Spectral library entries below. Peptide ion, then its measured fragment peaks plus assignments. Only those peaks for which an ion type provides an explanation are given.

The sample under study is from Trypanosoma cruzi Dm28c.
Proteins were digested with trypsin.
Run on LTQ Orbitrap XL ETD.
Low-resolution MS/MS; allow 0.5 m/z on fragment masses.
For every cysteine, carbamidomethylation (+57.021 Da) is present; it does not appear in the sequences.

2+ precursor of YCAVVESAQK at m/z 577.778
296.10 4 [a(2)]
307.08 10 [b(2)-17]
324.12 32 [b(2)]
346.20 4 [y(3)]
395.14 28 [b(3)]
396.11 4 [b(3) isotope]
433.29 18 [y(4)]
466.24 11 [a(4)]
494.23 23 [b(4)]
495.27 6 [b(4) isotope]
496.38 14 [y(9)^2+]
593.30 4 [b(5)]
661.39 74 [y(6)]
662.38 20 [y(6) isotope]
722.31 4 [b(6)]
760.41 40 [y(7)]
761.44 12 [y(7) isotope]
831.47 100 [y(8)]
832.46 32 [y(8) isotope]
Probability correct: 99%